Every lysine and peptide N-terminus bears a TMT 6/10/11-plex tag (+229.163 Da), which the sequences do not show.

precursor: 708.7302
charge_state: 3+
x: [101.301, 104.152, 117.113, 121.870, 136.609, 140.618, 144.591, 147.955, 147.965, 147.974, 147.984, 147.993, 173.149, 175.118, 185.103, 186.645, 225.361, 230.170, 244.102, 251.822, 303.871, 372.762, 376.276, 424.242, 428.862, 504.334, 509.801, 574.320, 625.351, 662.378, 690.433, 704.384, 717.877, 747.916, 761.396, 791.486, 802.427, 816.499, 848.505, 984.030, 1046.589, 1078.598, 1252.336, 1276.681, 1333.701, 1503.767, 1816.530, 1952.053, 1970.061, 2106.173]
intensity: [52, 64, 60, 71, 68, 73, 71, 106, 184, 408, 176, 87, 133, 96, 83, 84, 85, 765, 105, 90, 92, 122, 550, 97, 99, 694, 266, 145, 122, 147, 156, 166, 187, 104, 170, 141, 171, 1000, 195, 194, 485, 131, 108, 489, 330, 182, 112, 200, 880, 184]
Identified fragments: 376.28 y1 | 504.33 y2 | 690.43 y4 | 791.49 y5 | 848.51 y6 | 1078.60 y8 | 816.50 b3 | 1046.59 b5 | 574.32 b6++ | 1276.68 b7 | 1333.70 b8 | 717.88 b9++ | 761.40 b10++ | 1503.77 b10-H2O | 230.17 whole tag
Putative peptide: NKDTETEGTSVQK (confidence 99%)
Modified residues: only the fixed ones
Chemical formula: C81[13C]12H157N20[15N]3O32
Precursor error: +0.4 ppm
Matched intensity: 52%
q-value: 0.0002
Observed mass: 2123.169 Da

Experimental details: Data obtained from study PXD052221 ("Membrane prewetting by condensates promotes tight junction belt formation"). The sample comes from Canis lupus familiaris. The protease here was trypsin. Acquired on Orbitrap Fusion Lumos.